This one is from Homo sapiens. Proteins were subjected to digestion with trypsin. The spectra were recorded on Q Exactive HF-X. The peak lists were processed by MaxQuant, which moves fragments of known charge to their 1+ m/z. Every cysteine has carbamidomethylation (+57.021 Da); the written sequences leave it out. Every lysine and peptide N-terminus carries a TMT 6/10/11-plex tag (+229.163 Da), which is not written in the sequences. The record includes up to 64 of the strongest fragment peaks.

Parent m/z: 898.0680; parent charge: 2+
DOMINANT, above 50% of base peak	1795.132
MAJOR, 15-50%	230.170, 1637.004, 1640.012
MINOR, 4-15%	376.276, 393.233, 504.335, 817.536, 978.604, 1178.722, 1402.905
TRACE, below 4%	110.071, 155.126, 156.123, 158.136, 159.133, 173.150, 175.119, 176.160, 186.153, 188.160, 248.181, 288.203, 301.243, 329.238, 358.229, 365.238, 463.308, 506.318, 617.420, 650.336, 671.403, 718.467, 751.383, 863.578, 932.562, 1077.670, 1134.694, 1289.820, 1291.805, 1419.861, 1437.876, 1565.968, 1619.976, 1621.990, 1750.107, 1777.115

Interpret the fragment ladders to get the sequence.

Precursor at m/z 898.0680 and 2+, hence neutral mass 1794.121 Da.

The y-ion series, read from the C-terminus, with a start of 19.018 (water plus a proton):
y1 376.276: +357.258 = K(+229.16)
y2 504.335: +128.059 = Q
y3 617.420: +113.085 = L/I
y4 718.467: +101.047 = T
y5 817.536: +99.069 = V
y6 932.562: +115.026 = D
y7 1289.820: +357.258 = K(+229.16)
y8 1402.905: +113.085 = L/I
Last y -> MH+ (whole peptide): 392.22 = Y with the terminal +229.16

Take a proton (1.007) as the start and read the b series from the N-terminus:
b1 393.233: +392.226 = Y with the terminal +229.16
b2 506.318: +113.085 = L/I
b3 863.578: +357.260 = K(+229.16)
b4 978.604: +115.026 = D
b5 1077.670: +99.066 = V
b6 1178.722: +101.052 = T
b7 1291.805: +113.083 = L/I
b8 1419.861: +128.056 = Q
From the last b ion to the whole peptide (MH+, less water): 357.26 = K(+229.16)

The spectrum is assigned to YLKDVTLQK, calculated mass 1794.122 Da. The mass differences alone cannot distinguish L from I.

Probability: 99%
Marked peaks: 230.170 (cleaved tag); 365.238 (a1); 376.276 (y1); 393.233 (b1); 504.335 (y2); 506.318 (b2); 617.420 (y3); 718.467 (y4); 817.536 (y5); 863.578 (b3); 932.562 (y6); 978.604 (b4); 1077.670 (b5); 1178.722 (b6); 1289.820 (y7); 1291.805 (b7); 1402.905 (y8); 1419.861 (b8); 1795.132 (parent)